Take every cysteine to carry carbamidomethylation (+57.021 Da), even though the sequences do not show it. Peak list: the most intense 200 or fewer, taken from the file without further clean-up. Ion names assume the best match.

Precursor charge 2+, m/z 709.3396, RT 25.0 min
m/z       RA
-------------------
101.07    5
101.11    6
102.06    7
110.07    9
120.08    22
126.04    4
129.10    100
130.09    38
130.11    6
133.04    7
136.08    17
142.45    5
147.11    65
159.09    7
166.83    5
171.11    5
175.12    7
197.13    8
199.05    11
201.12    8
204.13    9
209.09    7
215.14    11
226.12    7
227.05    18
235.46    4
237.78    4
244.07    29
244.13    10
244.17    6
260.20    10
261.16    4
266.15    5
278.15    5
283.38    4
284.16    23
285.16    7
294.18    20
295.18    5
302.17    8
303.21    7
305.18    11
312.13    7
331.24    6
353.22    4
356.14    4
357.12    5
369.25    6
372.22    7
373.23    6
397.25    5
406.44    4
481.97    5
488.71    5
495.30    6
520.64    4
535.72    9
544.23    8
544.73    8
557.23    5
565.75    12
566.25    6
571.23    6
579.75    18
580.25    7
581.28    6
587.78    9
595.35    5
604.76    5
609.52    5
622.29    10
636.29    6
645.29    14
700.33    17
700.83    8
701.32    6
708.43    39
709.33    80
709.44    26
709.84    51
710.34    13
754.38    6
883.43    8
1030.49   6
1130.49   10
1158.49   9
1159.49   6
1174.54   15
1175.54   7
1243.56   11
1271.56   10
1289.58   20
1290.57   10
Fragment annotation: 101.07 immonium Q; 101.11 a(1); 120.08 immonium F; 129.10 y(1)-H2O; 130.09 y(1)-NH3; 130.11 y(1)-H2O isotope; 133.04 immonium C(cam); 147.11 y(1); 226.12 b(2)-H2O; 244.13 b(2); 260.20 y(2); 331.24 y(3); 535.72 b(9)-NH3 2+; 544.23 b(9) 2+; 544.73 b(9) 2+ isotope; 571.23 b(10)-NH3 2+; 579.75 b(10) 2+; 580.25 b(10) 2+ isotope; 587.78 y(10) 2+; 636.29 b(11) 2+; 645.29 y(11) 2+; 700.33 precursor-H2O 2+; 700.83 precursor-H2O 2+ isotope; 701.32 precursor-H2O 2+ 2nd isotope; 883.43 y(7); 1030.49 y(8); 1130.49 a(10); 1158.49 b(10); 1159.49 b(10) isotope; 1174.54 y(10); 1175.54 y(10) isotope; 1271.56 b(11); 1289.58 y(11)
Suggested sequence: KDGSFECIQAIK, carrying a sodium ion in place of a proton (+21.982 Da) at an undetermined site
P(correct): 90%
Could also be: -
Measured neutral mass: 1416.665 Da

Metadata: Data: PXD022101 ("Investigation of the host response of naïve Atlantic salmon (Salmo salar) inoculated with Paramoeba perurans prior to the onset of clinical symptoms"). The sample under study is from Salmo salar. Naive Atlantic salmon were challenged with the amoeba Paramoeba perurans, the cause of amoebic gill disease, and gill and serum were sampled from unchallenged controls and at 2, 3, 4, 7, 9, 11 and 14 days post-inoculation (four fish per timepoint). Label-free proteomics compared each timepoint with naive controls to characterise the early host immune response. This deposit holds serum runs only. Sample details: material: blood serum. Enzyme: trypsin. Spectra were recorded on Q Exactive using HCD fragmentation.